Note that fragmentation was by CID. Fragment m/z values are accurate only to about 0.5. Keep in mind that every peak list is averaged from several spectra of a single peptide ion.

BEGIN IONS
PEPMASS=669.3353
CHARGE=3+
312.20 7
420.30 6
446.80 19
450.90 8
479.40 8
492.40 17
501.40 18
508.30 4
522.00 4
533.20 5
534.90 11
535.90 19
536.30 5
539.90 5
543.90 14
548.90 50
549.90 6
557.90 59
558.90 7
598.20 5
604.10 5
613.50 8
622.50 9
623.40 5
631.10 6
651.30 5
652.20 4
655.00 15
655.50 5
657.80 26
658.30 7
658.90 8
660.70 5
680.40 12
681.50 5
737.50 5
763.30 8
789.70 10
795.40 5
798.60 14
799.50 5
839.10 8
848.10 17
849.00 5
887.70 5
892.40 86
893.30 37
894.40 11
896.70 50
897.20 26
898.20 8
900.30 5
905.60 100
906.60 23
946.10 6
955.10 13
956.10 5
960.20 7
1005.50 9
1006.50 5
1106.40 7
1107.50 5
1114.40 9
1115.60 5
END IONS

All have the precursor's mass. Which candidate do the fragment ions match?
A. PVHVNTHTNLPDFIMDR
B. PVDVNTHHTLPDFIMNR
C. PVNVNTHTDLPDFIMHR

B (PVDVNTHHTLPDFIMNR). Matched b and y ions stand at 6 for A, 21 for B and 7 for C.

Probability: 99%
Explained peaks: 312.20 (b3), 420.30 (y3), 446.80 (y7^2), 450.90 (b8^2), 492.40 (b9-18^2), 501.40 (b9^2), 508.30 (b5-17), 533.20 (y4), 548.90 (b10-18^2), 557.90 (b10^2), 613.50 (y10-18^2), 622.50 (y10^2), 655.00 (b12-18^2), 680.40 (y5), 681.50 (y5 iso1), 737.50 (b13^2), 763.30 (b7), 795.40 (y6), 798.60 (y13^2), 839.10 (y14-18^2), 848.10 (y14^2), 892.40 (y7), 893.30 (y7 iso1), 896.70 (y15-18^2), 900.30 (b8), 905.60 (y15^2), 955.10 (y16^2), 1005.50 (y8), 1006.50 (y8 iso1), 1106.40 (y9), 1107.50 (y9 iso1), 1114.40 (b10), 1115.60 (b10 iso1)